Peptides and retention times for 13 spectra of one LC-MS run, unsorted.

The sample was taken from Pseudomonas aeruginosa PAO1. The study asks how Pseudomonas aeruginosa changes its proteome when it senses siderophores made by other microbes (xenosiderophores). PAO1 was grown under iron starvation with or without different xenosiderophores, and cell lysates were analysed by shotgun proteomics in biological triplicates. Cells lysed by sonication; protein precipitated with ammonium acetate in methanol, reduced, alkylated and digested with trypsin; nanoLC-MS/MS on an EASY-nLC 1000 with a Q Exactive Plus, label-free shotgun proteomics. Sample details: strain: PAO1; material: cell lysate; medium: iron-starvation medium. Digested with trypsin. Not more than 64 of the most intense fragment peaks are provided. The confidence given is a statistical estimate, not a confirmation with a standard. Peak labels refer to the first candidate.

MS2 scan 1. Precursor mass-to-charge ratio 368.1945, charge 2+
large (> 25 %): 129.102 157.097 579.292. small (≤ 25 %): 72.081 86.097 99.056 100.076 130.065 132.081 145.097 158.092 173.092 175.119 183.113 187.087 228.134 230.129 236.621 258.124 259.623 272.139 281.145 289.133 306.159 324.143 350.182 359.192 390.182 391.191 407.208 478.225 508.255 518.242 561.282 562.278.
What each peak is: 72.081 = imm V; 129.102 = a2+; 145.097 = internal AT-CO; 157.097 = b2+; 158.092 = y1-NH3+; 173.092 = internal AT; 175.119 = y1+; 228.134 = b3+; 281.145 = y5-H2O++; 289.133 = y2-NH3+; 306.159 = y2+; 359.192 = precursor-H2O++; 390.182 = y3-NH3+; 407.208 = y3+; 508.255 = y4+; 561.282 = y5-H2O+; 579.292 = y5+
Shortlist: {"GVATTMR": "99%"}
Retention time: 28.1 min

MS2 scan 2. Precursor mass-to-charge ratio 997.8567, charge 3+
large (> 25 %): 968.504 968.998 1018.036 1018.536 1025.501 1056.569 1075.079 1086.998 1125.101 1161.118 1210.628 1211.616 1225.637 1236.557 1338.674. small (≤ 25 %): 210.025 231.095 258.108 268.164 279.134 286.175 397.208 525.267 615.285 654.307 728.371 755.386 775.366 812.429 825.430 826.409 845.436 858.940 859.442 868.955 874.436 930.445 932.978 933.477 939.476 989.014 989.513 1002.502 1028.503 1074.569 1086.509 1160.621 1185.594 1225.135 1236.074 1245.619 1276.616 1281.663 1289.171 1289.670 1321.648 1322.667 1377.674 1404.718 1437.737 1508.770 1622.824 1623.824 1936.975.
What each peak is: 231.095 = internal TE; 258.108 = internal EQ; 268.164 = b3-H2O+; 286.175 = b3+; 397.208 = b4-H2O+; 525.267 = b5-H2O+; 615.285 = y5+; 654.307 = b6-H2O+; 728.371 = y6+; 826.409 = b8-H2O+; 859.442 = y16-H2O++; 932.978 = y17++; 939.476 = b9-H2O+; 968.504 = y18++; 968.998 = y18++ M+1; 1018.036 = y19++; 1018.536 = y19++ M+1; 1025.501 = y9+; 1056.569 = b10+; 1074.569 = y20++; 1075.079 = y20++ M+1; 1125.101 = y21++; 1160.621 = y22++; 1161.118 = y22++ M+1; 1210.628 = y11+; 1225.135 = y23++; 1289.171 = y24++; 1321.648 = y12-NH3+; 1338.674 = y12+; 1437.737 = y13+; 1508.770 = y14+; 1622.824 = y15+; 1623.824 = y15+ M+1
Shortlist: {"ALTEQEATIVAELNAVQGKPAEIGGYYR": "99%"}
Retention time: 121.2 min

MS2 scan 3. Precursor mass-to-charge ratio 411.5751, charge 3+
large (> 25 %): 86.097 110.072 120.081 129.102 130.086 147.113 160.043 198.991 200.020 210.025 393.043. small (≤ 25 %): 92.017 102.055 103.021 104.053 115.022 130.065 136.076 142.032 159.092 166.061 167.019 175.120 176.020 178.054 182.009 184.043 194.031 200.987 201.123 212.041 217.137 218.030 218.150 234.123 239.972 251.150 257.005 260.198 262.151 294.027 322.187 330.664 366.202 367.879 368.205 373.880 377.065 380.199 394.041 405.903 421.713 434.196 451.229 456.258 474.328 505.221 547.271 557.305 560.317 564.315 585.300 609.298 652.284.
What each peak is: 86.097 = imm L/I; 110.072 = imm H; 129.102 = y1-H2O+; 130.086 = y1-NH3+; 147.113 = y1+; 251.150 = b2+; 260.198 = y2+; 330.664 = b6++; 373.880 = y10+++; 380.199 = b7++; 405.903 = precursor-NH3+++; 474.328 = y4+; 560.317 = y10++
Shortlist: {"LHTNHGVITLK": "99%"}
Retention time: 86.7 min

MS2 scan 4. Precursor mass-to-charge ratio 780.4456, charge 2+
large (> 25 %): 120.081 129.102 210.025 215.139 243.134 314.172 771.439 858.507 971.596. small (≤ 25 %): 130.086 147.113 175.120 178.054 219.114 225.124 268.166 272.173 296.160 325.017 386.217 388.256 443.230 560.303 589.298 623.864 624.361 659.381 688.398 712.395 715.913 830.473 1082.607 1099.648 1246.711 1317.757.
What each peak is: 120.081 = imm F; 129.102 = y1-H2O+; 130.086 = y1-NH3+; 147.113 = y1+; 215.139 = a2+; 219.114 = internal AF; 225.124 = b2-H2O+; 243.134 = b2+; 296.160 = b3-H2O+; 314.172 = b3+; 388.256 = y3+; 443.230 = b4-H2O+; 560.303 = y5+; 589.298 = b5+; 623.864 = y11++; 624.361 = y11++ M+1; 659.381 = y12++; 688.398 = y6+; 771.439 = precursor-H2O++; 858.507 = y8+; 971.596 = y9+; 1099.648 = y10+; 1246.711 = y11+; 1317.757 = y12+
Shortlist: {"ELAFQLGLKGDQIK": "99%"}
Retention time: 103.7 min

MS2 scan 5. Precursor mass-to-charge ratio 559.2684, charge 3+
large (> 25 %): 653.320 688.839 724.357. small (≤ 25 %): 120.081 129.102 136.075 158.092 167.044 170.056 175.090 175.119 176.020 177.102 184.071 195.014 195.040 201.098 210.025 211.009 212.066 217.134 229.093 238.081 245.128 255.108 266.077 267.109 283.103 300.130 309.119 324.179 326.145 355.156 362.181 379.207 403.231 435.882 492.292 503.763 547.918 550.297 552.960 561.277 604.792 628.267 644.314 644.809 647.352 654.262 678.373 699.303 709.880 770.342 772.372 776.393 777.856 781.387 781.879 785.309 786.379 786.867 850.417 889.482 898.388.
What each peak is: 120.081 = imm F; 158.092 = y1-NH3+; 175.119 = y1+; 201.098 = a2+; 212.066 = b2-NH3+; 229.093 = b2+; 283.103 = b3-NH3+; 300.130 = b3+; 362.181 = y3-NH3+; 379.207 = y3+; 492.292 = y4+; 503.763 = y8++; 561.277 = y9++; 604.792 = y10++; 628.267 = internal PSDRGD; 644.314 = y11-H2O++; 644.809 = y11-NH3++; 653.320 = y11++; 678.373 = y5+; 688.839 = y12++; 724.357 = y13++; 772.372 = y14-H2O++; 850.417 = y7+
Shortlist: {"NNAAPSDRGDWIGFR": "99%"}
Retention time: 89.2 min

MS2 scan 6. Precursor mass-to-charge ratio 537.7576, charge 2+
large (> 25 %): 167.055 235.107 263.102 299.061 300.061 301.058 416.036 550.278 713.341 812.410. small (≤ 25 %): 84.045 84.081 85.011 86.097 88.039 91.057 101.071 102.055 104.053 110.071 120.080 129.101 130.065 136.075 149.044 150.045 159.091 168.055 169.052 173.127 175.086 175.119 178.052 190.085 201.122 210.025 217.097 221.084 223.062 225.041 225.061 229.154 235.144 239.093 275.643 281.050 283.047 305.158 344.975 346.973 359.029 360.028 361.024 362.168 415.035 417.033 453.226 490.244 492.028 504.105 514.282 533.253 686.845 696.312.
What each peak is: 88.039 = a1+; 104.053 = imm M; 120.080 = imm F; 136.075 = imm Y; 175.119 = y1+; 235.107 = a2+; 263.102 = b2+; 275.643 = y4++; 305.158 = y2-NH3+; 362.168 = b3+; 453.226 = y3+; 533.253 = y4-NH3+; 550.278 = y4+; 696.312 = y5-NH3+; 713.341 = y5+; 812.410 = y6+
Shortlist: {"DFVYPMFR": "99%"}
Retention time: 114.1 min

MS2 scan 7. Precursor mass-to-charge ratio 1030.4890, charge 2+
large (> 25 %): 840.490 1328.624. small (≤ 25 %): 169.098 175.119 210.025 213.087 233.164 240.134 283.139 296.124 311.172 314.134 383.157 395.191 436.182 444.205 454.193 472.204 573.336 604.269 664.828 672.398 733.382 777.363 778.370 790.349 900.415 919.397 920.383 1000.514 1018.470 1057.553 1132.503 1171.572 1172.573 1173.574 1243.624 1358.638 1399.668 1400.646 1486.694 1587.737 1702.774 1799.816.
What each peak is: 169.098 = internal AP; 175.119 = y1+; 213.087 = internal PD; 233.164 = a2+; 296.124 = internal PDT-H2O; 311.172 = internal PVN; 314.134 = internal PDT; 472.204 = internal PDTSA; 604.269 = y5+; 790.349 = y6+; 900.415 = y16++; 919.397 = y7+; 1018.470 = y8+; 1132.503 = y9+; 1328.624 = y11+; 1399.668 = y12+; 1486.694 = y13+; 1587.737 = y14+; 1702.774 = y15+; 1799.816 = y16+
Shortlist: {"FLPDTSAPVNVEWGEENR": "99%"}
Retention time: 106.2 min

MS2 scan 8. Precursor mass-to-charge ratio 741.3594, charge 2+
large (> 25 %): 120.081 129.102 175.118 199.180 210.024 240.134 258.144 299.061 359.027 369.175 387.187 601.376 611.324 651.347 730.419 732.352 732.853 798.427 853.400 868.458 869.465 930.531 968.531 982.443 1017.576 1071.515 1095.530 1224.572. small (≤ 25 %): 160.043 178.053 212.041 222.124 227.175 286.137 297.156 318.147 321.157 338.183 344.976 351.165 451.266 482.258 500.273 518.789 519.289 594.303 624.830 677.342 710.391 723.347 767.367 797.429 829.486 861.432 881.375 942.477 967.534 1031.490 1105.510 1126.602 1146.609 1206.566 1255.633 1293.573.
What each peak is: 175.118 = y1+; 240.134 = b2-H2O+; 258.144 = b2+; 321.157 = y2-NH3+; 338.183 = y2+; 369.175 = b3-H2O+; 387.187 = b3+; 451.266 = y3+; 482.258 = b4-H2O+; 500.273 = b4+; 651.347 = y5+; 732.352 = precursor-H2O++; 732.853 = precursor-NH3++; 853.400 = y7+; 982.443 = y8+; 1095.530 = y9+; 1206.566 = y10-H2O+; 1224.572 = y10+
Shortlist: {"EKELESDAELYR": "99%"}
Apparently also in the isolation window: LIEGTVASVPPQGGR, 2+, precursor 740.91. Ions: 227.175 = b2+; 611.324 = y6+; 710.391 = y7+; 797.429 = y8+; 868.458 = y9+; 967.534 = y10+
Retention time: 69.5 min

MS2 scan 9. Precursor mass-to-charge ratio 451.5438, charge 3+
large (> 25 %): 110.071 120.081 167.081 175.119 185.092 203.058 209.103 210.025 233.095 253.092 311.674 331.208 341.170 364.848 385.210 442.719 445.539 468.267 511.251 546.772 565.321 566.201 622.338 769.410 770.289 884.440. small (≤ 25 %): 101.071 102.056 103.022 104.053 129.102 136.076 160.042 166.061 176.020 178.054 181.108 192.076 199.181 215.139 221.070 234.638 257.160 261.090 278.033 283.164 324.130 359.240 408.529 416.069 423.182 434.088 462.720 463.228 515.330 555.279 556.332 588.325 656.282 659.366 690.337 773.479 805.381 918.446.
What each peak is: 102.056 = a1+; 104.053 = imm M; 110.071 = imm H; 120.081 = imm F; 175.119 = y1+; 181.108 = internal AH-CO; 209.103 = internal AH; 233.095 = a2+; 234.638 = y4++; 253.092 = internal HD; 257.160 = y2-NH3+; 261.090 = b2+; 283.164 = y5++; 311.674 = y6++; 324.130 = internal AHD; 331.208 = y3+; 341.170 = y9+++; 364.848 = y10+++; 385.210 = y7++; 408.529 = y11+++; 442.719 = y8++; 445.539 = precursor-H2O+++; 468.267 = y4+; 511.251 = y9++; 546.772 = y10++; 565.321 = y5+; 566.201 = b5-H2O+; 622.338 = y6+; 769.410 = y7+; 770.289 = b7-H2O+; 884.440 = y8+
Shortlist: {"EMAHDFGPHGVR": "99%"}
Retention time: 75.9 min

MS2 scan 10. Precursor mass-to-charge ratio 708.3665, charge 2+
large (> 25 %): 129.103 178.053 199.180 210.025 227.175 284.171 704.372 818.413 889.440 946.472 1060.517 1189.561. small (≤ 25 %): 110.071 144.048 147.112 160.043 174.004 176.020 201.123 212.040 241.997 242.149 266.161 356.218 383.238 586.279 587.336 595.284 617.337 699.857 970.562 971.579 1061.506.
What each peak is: 110.071 = imm H; 129.103 = y1-H2O+; 147.112 = y1+; 199.180 = a2+; 227.175 = b2+; 266.161 = y2-H2O+; 284.171 = y2+; 356.218 = b3+; 383.238 = y3+; 586.279 = y11-H2O++; 595.284 = y11++; 617.337 = y5+; 699.857 = precursor-NH3++; 704.372 = y6+; 818.413 = y7+; 889.440 = y8+; 946.472 = y9+; 1060.517 = y10+; 1189.561 = y11+
Shortlist: {"LLENGANSSFVHK": "99%"}
Retention time: 60.4 min

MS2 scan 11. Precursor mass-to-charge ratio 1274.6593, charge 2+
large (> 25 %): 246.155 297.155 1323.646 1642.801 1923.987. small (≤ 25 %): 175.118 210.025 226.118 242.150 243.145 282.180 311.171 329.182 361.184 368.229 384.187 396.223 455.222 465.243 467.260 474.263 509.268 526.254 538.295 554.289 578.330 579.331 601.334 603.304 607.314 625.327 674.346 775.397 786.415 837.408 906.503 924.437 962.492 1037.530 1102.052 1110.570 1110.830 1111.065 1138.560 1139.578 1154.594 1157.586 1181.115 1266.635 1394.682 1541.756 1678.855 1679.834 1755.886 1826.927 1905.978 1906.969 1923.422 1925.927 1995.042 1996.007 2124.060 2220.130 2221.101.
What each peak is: 175.118 = y1+; 226.118 = internal PQ; 242.150 = b3+; 246.155 = y2+; 282.180 = internal PAL; 297.155 = internal PQA; 311.171 = b4-H2O+; 329.182 = b4+; 361.184 = y3+; 384.187 = internal ASPQ; 465.243 = internal PQAPA; 474.263 = y4+; 554.289 = b6+; 578.330 = internal PQAPAL; 601.334 = internal PALTFA; 603.304 = y5+; 607.314 = b7-H2O+; 625.327 = b7+; 674.346 = y6+; 775.397 = b9-H2O+; 837.408 = y7+; 906.503 = b10+; 924.437 = y8+; 962.492 = y18++; 1037.530 = y9+; 1102.052 = y21-NH3++; 1110.570 = y21++; 1111.065 = y21++ M+1; 1138.560 = y10+; 1266.635 = y11+; 1323.646 = y12+; 1394.682 = y13+; 1541.756 = y14+; 1642.801 = y15+; 1755.886 = y16+; 1826.927 = y17+; 1905.978 = y18-H2O+; 1906.969 = y18-NH3+; 1923.987 = y18+; 1995.042 = y19+; 2220.130 = y21+
Shortlist: {"VAASPQAPALTFAGQTLSYAELDAR": "99%"}
Retention time: 120.7 min

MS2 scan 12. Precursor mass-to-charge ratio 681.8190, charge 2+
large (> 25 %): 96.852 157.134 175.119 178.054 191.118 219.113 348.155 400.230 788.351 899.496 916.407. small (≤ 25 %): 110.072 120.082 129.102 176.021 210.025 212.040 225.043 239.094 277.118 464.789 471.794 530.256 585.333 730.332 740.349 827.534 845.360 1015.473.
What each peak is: 120.082 = imm F; 175.119 = y1+; 191.118 = a2+; 219.113 = b2+; 277.118 = internal FE; 348.155 = b3+; 400.230 = y3+; 788.351 = y7+; 916.407 = y8+; 1015.473 = y9+
Shortlist: {"AFEVQGTDDPQR": "99%"}
Retention time: 58.4 min

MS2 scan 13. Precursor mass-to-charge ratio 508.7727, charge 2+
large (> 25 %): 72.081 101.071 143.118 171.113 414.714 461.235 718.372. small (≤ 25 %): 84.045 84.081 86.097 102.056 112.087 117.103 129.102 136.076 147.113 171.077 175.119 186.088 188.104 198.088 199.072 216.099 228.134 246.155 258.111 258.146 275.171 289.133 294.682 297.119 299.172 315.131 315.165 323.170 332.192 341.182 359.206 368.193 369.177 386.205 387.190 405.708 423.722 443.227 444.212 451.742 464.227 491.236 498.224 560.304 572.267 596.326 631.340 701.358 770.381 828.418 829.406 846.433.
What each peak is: 72.081 = imm V; 84.045 = imm E-H2O; 84.081 = imm K-NH3; 101.071 = imm Q; 102.056 = imm E; 129.102 = y1-H2O+; 143.118 = a2+; 147.113 = y1+; 171.113 = b2+; 186.088 = internal GQ; 188.104 = internal QS-CO; 198.088 = internal QS-H2O; 216.099 = internal QS; 228.134 = internal VQ; 258.146 = y2-NH3+; 275.171 = y2+; 297.119 = internal EGQ-H2O; 299.172 = b3+; 315.131 = internal EGQ; 315.165 = y3-NH3+; 332.192 = y3+; 368.193 = b4-H2O+; 369.177 = b4-NH3+; 386.205 = b4+; 387.190 = internal SAVE; 414.714 = y8-H2O++; 423.722 = y8++; 443.227 = y4-H2O+; 444.212 = y4-NH3+; 461.235 = y4+; 560.304 = y5+; 631.340 = y6+; 718.372 = y7+; 828.418 = y8-H2O+; 829.406 = y8-NH3+; 846.433 = y8+
Shortlist: {"AVQSAVEGQK": "99%"}
Retention time: 28.0 min